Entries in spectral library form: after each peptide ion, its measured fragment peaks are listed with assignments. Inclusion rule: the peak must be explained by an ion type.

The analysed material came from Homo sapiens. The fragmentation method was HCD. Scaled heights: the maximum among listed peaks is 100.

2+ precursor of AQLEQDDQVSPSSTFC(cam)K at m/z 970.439
826.376/100 [y7]
200.103/97 [b2]
913.408/93 [y8]
307.143/32 [y2]
313.187/29 [b3]
1012.475/26 [y9]
454.211/23 [y3]
183.076/22 [b2-NH3]
642.292/19 [y5]
1255.561/17 [y11]
1370.590/17 [y12]
555.258/16 [y4]
243.133/15 [LE internal]
442.230/14 [b4]
359.119/14 [QDD internal]
729.322/12 [y6]
244.093/12 [QD internal]
371.192/12 [QLE internal]
1123.505/11 [y10-NH3]
1140.535/10 [y10]
1498.638/10 [y13]
215.139/8 [LE-CO internal]
1740.784/8 [y15]
242.150/7 [QL internal]
289.133/7 [y2-H2O]
487.178/7 [QDDQ internal]
808.371/6 [y7-H2O]
373.172/5 [PSST internal]
296.161/5 [b3-NH3]
1480.646/5 [y13-H2O]
353.182/5 [QLE-H2O internal]
Conf.: 0.99

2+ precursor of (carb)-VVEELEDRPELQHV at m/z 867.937
255.145/100 [y2]
143.082/43 [b1]
242.150/40 [b2]
1480.733/31 [b12]
1493.723/28 [y12]
1463.704/25 [b12-NH3]
1122.556/24 [y9]
371.193/24 [b3]
358.161/22 [VEE internal]
1235.637/21 [y10]
878.487/20 [y7]
1364.682/18 [y11]
1239.586/15 [b10]
366.178/15 [y3-NH3]
993.512/14 [y8]
1352.670/13 [b11]
500.235/12 [b4]
1222.561/12 [b10-NH3]
237.135/11 [y2-H2O]
1452.732/10 [a12]
365.193/10 [y3-H2O]
796.905/9 [y13 2+]
609.313/9 [y10-H2O 2+]
1592.787/9 [y13]
722.391/7 [y6]
Conf.: 0.99

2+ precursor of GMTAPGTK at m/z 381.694
402.234/100 [y4]
574.318/33 [y6]
161.074/30 [a2]
129.103/20 [y1-H2O]
473.272/16 [y5]
189.070/11 [b2]
256.128/11 [PGT internal]
384.224/11 [y4-H2O]
147.113/6 [y1]
305.183/5 [y3]
130.087/5 [y1-NH3]
155.082/5 [PG internal]
372.692/4 [precursor-H2O 2+]
272.107/4 [b3-H2O]
248.161/4 [y2]
455.265/4 [y5-H2O]
230.151/3 [y2-H2O]
290.115/3 [b3]
201.622/3 [y4 2+]
Conf.: 0.99